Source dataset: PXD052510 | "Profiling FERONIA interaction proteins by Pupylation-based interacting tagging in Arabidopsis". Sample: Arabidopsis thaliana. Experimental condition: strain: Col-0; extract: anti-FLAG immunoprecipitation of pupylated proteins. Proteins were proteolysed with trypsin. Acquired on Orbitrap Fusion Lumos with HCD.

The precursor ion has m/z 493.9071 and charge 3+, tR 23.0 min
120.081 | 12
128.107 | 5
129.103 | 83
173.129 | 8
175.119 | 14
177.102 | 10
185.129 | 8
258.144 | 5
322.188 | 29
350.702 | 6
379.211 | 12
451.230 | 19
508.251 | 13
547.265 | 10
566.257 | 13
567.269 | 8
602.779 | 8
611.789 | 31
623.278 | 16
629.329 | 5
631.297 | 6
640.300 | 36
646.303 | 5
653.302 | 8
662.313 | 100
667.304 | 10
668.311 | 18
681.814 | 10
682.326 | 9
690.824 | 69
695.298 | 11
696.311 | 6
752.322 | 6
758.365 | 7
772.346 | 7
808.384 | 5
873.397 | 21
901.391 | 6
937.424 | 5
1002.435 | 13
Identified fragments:
immonium F: 120.081
a1: 129.103
y1: 175.119
b2: 258.144
y2: 322.188
y3: 451.230
y8++: 547.265
y4: 566.257
y9-H2O++: 602.779
y9++: 611.789
b10++: 653.302
y10++: 662.313
y5: 695.298
y6: 808.384
y7: 937.424
Hits:
#1 [+57.0215]-VTERELEDEFR (confidence 55%)
#2 VTE[+57.0215]RELEDEFR (confidence 10%)
Measured neutral mass: 1478.699 Da